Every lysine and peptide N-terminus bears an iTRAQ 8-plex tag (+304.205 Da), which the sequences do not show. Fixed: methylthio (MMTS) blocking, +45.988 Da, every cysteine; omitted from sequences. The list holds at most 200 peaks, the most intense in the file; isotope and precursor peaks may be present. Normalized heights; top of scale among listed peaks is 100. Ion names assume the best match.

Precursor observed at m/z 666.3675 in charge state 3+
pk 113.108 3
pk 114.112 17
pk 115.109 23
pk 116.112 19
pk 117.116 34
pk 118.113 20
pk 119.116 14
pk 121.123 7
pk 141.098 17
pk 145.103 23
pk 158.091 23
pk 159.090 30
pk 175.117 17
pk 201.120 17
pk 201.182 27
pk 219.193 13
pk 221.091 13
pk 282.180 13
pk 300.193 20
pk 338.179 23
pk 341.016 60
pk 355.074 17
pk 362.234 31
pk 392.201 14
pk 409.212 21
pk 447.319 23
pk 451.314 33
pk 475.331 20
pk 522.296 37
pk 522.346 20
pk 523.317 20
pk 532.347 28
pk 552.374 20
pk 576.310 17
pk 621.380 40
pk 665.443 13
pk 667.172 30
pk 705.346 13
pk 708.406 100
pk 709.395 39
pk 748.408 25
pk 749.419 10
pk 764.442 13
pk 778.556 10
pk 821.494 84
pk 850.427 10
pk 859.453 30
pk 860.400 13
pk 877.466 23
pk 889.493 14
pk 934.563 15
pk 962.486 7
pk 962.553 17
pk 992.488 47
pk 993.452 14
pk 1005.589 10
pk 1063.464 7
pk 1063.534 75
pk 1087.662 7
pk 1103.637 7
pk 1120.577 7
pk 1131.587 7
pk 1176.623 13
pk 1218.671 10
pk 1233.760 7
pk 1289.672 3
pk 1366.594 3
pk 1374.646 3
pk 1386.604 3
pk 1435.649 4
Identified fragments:
mz,ion
175.117,y1
338.179,y2
409.212,y3
522.296,y4
621.380,y5
708.406,y6
821.494,y7
934.563,y8
1005.589,y9
362.234,b1
532.347,b3
748.408,b5
877.466,b6
992.488,b7
1063.534,b8
1176.623,b9
1289.672,b10
158.091,y1-NH3
859.453,b6-H2O
447.319,a2
282.180,internal-ISV-H2O
300.193,internal-ISV
113.108,reporter
114.112,reporter
115.109,reporter
116.112,reporter
117.116,reporter
118.113,reporter
119.116,reporter
121.123,reporter
749.419,b5 isotope
Ranking:
  GLGTDEDAIISVLAYR - 99%
PTMs: only the fixed ones; Formula: C81[13C]7H145N22[15N]O29; Mass error: +1.1 ppm; Explained intensity: 58%; Source protein: Annexin A4 (ANXA4, P09525); Location: 29-44; Species: Homo sapiens; Precursor neutral mass: 1996.081 Da; Residues the ladder does not order: L2-G3, T4-D5

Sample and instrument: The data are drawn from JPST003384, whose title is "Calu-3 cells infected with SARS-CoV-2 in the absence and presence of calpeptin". Organism: Homo sapiens. Proteins were cut into peptides with trypsin. Acquired on TripleTOF 5600.